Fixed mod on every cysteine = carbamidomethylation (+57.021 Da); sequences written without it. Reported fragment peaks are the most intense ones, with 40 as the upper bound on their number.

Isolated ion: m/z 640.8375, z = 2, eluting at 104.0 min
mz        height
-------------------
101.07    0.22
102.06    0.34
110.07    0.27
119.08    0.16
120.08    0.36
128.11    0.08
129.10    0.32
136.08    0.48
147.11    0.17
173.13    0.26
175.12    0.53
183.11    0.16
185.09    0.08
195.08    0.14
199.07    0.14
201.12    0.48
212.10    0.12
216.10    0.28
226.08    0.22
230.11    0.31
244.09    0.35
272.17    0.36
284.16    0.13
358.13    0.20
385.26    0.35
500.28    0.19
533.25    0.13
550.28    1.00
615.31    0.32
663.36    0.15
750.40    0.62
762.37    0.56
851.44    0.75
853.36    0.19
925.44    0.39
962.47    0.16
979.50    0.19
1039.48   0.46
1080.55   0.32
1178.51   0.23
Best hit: VTTQTSLPMFR
Confidence: near certain
Elemental formula: C56H93N15O17S
Calculated monoisotopic mass: 1279.6595 Da
Explained intensity: 48%
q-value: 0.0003
From protein: Sorting nexin-1 (Snx1, Q9WV80)
Location: 167-177
Marked peaks: 101.07: imm(Q), 120.08: imm(F), 173.13: a2, 175.12: y1, 183.11: b2-H2O, 201.12: b2, 212.10: int TQ-H2O, 230.11: int TQ, 284.16: b3-H2O, 533.25: y4-NH3, 550.28: y4, 663.36: y5, 750.40: y6, 851.44: y7, 962.47: y8-NH3, 979.50: y8, 1080.55: y9

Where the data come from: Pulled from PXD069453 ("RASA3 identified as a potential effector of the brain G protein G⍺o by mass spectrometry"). Sampled organism(s): Mus musculus. Conditions of this sample: material: whole brain lysate immunoprecipitate; treatment: anti-Gαo IP, GDP; dose: 100 µM nucleotide; extract: gel plug in-gel tryptic digest. Peptides were generated by digestion with trypsin. Which instrument? Q Exactive Plus.